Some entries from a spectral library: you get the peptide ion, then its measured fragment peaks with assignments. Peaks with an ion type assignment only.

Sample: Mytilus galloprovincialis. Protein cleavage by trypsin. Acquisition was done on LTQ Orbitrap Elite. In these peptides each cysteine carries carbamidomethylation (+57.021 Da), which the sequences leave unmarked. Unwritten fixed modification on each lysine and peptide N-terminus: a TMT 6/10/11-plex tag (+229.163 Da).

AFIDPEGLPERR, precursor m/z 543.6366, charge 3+
676.386 <100> (b(4))
448.276 <43> (b(2))
230.170 <33> (tag ion)
175.119 <28> (y(1))
301.207 <24> (b(1))
710.392 <22> (y(6)-NH3)
540.289 <21> (y(4)-NH3)
120.081 <20> (imm. F)
561.358 <19> (b(3))
953.513 <18> (y(8))
839.435 <16> (y(7)-NH3)
936.491 <15> (y(8)-NH3)
557.314 <15> (y(4))
284.124 <12> (internal PEG)
227.103 <10> (internal PE)
273.213 <9> (a(1))
727.420 <7> (y(6))
856.468 <7> (y(7))
959.506 <7> (b(7))
199.107 <7> (internal PE-CO)
383.204 <6> (internal PER)
533.366 <5> (a(3))
420.282 <5> (a(2))
112.087 <5> (imm. R-NH3)
331.220 <4> (y(2))
477.261 <4> (y(8)^2+)
397.208 <4> (internal PEGL)
Estimated confidence: 0.99

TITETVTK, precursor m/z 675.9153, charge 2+
230.170 <100> (tag ion)
331.217 <52> (b(1))
907.530 <44> (y(6))
775.438 <44> (b(5))
477.322 <30> (y(2))
376.275 <25> (y(1))
1020.610 <23> (y(7))
303.222 <22> (a(1))
576.391 <21> (y(3))
545.348 <20> (b(3))
874.505 <18> (b(6))
444.301 <17> (b(2))
806.480 <13> (y(5))
416.307 <11> (a(2))
856.496 <10> (b(6)-H2O)
747.443 <10> (a(5))
975.553 <10> (b(7))
757.422 <5> (b(5)-H2O)
426.290 <5> (b(2)-H2O)
846.506 <4> (a(6))
Estimated confidence: 0.98

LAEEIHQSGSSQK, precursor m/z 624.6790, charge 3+
672.375 <100> (b(4))
110.071 <78> (imm. H)
785.458 <55> (b(5))
822.448 <40> (y(6))
230.170 <26> (tag ion)
735.418 <19> (y(5))
543.333 <19> (b(3))
950.510 <17> (y(7))
644.380 <17> (a(4))
757.463 <15> (a(5))
376.275 <15> (y(1))
591.367 <10> (y(3))
678.397 <10> (y(4))
933.485 <9> (y(7)-NH3)
343.253 <6> (b(1))
922.515 <6> (b(6))
266.124 <5> (internal HQ)
414.291 <5> (b(2))
504.333 <4> (y(2))
932.489 <4> (y(7)-H2O)
101.071 <4> (imm. Q)
102.055 <3> (imm. E)
894.524 <3> (a(6))
1087.562 <2> (y(8))
487.306 <2> (y(2)-NH3)
486.324 <2> (y(2)-H2O)
717.408 <2> (y(5)-H2O)
443.215 <2> (internal AEEI)
251.150 <2> (internal IH)
Estimated confidence: 0.99

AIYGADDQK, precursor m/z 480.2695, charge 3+
414.291 <100> (b(2))
634.375 <99> (b(4))
376.275 <72> (y(1))
230.170 <54> (tag ion)
301.207 <52> (b(1))
577.354 <45> (b(3))
487.307 <43> (y(2)-NH3)
136.075 <32> (imm. Y)
504.332 <24> (y(2))
619.358 <22> (y(3))
101.070 <18> (imm. Q)
386.295 <16> (a(2))
734.387 <14> (y(4))
273.212 <12> (a(1))
Estimated confidence: 0.99

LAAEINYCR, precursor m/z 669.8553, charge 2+
230.170 <100> (tag ion)
614.371 <98> (b(4))
996.455 <71> (y(8))
841.497 <57> (b(6))
175.119 <42> (y(1))
136.075 <42> (imm. Y)
725.339 <34> (y(5))
343.254 <28> (b(1))
727.454 <27> (b(5))
318.123 <23> (y(2)-NH3)
414.291 <22> (b(2))
485.329 <21> (b(3))
315.259 <20> (a(1))
925.416 <17> (y(7))
481.185 <17> (y(3)-NH3)
272.124 <11> (internal AAE)
1004.557 <10> (b(7))
102.055 <9> (imm. E)
158.092 <9> (y(1)-NH3)
595.228 <9> (y(4)-NH3)
133.043 <9> (imm. C(cam))
612.252 <9> (y(4))
112.087 <9> (imm. R-NH3)
699.457 <8> (a(5))
854.380 <8> (y(6))
586.375 <7> (a(4))
498.213 <6> (y(3))
Estimated confidence: 0.99